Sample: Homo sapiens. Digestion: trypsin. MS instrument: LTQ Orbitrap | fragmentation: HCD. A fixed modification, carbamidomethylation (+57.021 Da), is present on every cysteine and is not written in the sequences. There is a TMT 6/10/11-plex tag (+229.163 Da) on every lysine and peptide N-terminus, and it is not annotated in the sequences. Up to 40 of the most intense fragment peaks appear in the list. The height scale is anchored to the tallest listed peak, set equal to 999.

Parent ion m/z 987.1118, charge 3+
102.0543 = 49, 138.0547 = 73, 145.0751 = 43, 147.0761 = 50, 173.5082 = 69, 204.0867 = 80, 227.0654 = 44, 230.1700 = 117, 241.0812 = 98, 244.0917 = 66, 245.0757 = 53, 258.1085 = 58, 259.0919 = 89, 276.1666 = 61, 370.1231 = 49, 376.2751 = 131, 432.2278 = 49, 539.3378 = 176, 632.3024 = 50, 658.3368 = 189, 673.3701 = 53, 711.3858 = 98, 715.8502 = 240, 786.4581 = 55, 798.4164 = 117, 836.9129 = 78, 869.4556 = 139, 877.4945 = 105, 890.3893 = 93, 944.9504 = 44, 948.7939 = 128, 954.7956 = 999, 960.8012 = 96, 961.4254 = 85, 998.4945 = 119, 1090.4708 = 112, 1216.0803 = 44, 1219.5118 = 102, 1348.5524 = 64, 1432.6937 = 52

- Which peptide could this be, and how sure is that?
  TEGDEEAEEEQEENLEASGDYK
Confidence: very strong

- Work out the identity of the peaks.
  y1 = 376.2751, y2 = 539.3378, y4 = 711.3858, y5 = 798.4164, y6 = 869.4556, y7 = 998.4945, b4 = 632.3024, b6 = 890.3893, b7 = 961.4254, b8 = 1090.4708, b9 = 1219.5118, b10 = 1348.5524, Imm-E = 102.0543, cleaved tag = 230.1700

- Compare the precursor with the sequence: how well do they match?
  -0.3 ppm, based on a calculated m/z of 987.1121.